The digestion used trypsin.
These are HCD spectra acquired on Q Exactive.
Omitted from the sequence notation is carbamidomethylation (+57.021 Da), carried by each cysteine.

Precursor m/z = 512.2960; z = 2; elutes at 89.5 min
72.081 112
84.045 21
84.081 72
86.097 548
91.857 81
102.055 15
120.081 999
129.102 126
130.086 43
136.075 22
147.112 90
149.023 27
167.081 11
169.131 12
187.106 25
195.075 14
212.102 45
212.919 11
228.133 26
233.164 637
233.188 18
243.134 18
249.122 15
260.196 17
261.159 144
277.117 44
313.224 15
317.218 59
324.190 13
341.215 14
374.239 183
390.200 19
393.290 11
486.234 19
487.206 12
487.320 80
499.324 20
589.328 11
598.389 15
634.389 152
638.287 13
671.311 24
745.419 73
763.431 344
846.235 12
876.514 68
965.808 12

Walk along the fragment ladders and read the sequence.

With m/z 512.2960 and charge 2+, the precursor has a neutral mass of 1022.577 Da.

y series read C-terminus first; origin at water plus a proton (19.018):
y1 147.112: +128.094 = K
y2 260.196: +113.084 = L/I
y3 317.218: +57.022 = G
y4 374.239: +57.021 = G
y5 487.320: +113.081 = L/I
y6 634.389: +147.069 = F
y7 763.431: +129.042 = E
y8 876.514: +113.083 = L/I
MH+ - last y ion: 147.07 = F

b series | from N-terminus | start H+ (1.007):
b2 261.159: +260.152 = a gap that could be F + L/I
b3 390.200: +129.041 = E

The peptide comes out as FLEFIGGLK, calculated mass 1022.580 Da. Telling L from I takes more than these masses.

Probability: 99%
Peak labels: immonium F (120.081) | a2 (233.164) | immonium L/I (86.097) | y7 (763.431) | y4 (374.239) | y6 (634.389) | b2 (261.159) | y1-H2O (129.102) | y1 (147.112) | y5 (487.320) | y7-H2O (745.419) | immonium K-NH3 (84.081) | y8 (876.514) | y3 (317.218) | int EF (277.117) | y1-NH3 (130.086) | int IGG (228.133) | immonium E-H2O (84.045) | b3 (390.200) | int LE (243.134) | y2 (260.196) | int EF-CO (249.122) | immonium E (102.055) | int IGGL (341.215)